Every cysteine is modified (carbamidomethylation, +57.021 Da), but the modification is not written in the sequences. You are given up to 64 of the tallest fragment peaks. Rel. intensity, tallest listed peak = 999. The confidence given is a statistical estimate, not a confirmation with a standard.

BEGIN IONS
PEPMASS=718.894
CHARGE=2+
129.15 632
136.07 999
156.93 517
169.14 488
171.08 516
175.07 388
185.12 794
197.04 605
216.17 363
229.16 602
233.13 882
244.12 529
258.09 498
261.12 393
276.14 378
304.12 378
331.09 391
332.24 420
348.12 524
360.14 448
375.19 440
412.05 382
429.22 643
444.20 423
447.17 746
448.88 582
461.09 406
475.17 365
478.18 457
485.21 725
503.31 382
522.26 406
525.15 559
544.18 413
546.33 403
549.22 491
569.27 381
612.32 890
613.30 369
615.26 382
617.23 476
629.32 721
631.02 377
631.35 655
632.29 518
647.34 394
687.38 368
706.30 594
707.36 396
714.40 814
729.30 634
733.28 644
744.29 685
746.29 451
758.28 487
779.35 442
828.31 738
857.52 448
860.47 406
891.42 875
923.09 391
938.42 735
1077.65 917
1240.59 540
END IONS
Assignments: 136.07 (Y immonium), 1077.65 (y9), 891.42 (y7), 447.17 (b4), 744.29 (y6), 631.35 (y5), 197.04 (b2), 1240.59 (y10), 169.14 (a2), 360.14 (b3), 375.19 (y3), 332.24 (a3), 546.33 (b5), 503.31 (y4), 276.14 (y2)
What it could be:
#1 VPYSVFIQQVEK, probability 0.99
Mods: none
Calculated monoisotopic mass: 1435.7711 Da
Cleavages seen: 9 of 11
Protein: ATP-dependent zinc metalloprotease FtsH (ftsH, Q10YV0)
Protein positions: 41-52

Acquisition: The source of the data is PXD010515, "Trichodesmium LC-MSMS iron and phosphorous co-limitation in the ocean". The sample is from Trichodesmium erythraeum IMS101. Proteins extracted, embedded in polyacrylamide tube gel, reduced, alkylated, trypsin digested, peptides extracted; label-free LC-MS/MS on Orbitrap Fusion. For digestion, trypsin was used. The mass spectrometer was Orbitrap Fusion. Fragment tolerance: 0.5 m/z.